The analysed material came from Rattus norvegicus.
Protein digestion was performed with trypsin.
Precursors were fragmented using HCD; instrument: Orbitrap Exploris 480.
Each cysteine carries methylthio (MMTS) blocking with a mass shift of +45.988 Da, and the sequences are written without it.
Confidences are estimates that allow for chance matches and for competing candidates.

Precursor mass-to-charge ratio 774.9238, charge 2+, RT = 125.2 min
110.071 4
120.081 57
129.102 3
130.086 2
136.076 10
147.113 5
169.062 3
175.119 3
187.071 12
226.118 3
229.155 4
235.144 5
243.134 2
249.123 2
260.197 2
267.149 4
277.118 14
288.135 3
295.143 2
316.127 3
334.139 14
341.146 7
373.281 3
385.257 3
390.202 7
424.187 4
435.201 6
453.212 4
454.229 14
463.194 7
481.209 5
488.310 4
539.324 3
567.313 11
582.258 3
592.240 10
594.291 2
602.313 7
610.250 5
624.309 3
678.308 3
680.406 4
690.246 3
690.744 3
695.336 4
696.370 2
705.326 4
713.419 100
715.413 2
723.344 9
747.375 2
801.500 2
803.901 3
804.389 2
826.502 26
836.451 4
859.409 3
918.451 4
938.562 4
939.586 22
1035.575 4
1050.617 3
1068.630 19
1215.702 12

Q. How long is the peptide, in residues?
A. Residue count: 13.

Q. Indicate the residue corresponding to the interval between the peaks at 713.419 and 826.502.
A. A gap of 113.083 fits leucine or isoleucine (L/I), residue mass 113.084.

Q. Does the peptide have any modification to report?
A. No.

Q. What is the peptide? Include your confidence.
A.
1) EGFFELIPQDLIK - high

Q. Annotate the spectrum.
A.
| m/z | ion |
|---|---|
| 120.081 | Imm-F |
| 129.102 | y1-H2O |
| 130.086 | y1-NH3 |
| 147.113 | y1 |
| 169.062 | b2-H2O |
| 187.071 | b2 |
| 226.118 | internal PQ |
| 243.134 | internal EL |
| 249.123 | internal FE-CO |
| 260.197 | y2 |
| 267.149 | internal FF-CO |
| 277.118 | internal FE |
| 295.143 | internal FF |
| 316.127 | b3-H2O |
| 334.139 | b3 |
| 341.146 | internal PQD |
| 373.281 | y3 |
| 390.202 | internal FEL |
| 424.187 | internal FFE |
| 453.212 | a4 |
| 454.229 | internal IPQD |
| 463.194 | b4-H2O |
| 481.209 | b4 |
| 488.310 | y4 |
| 567.313 | internal PQDLI |
| 582.258 | a5 |
| 592.240 | b5-H2O |
| 610.250 | b5 |
| 705.326 | b6-H2O |
| 713.419 | y6 |
| 826.502 | y7 |
| 939.586 | y8 |
| 1050.617 | y9-H2O |
| 1068.630 | y9 |
| 1215.702 | y10 |

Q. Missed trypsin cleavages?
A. No missed cleavages.

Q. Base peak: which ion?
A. The peak at m/z 713.419 is the ion y6, which here means the last 6 residues (PQDLIK), charge 1+.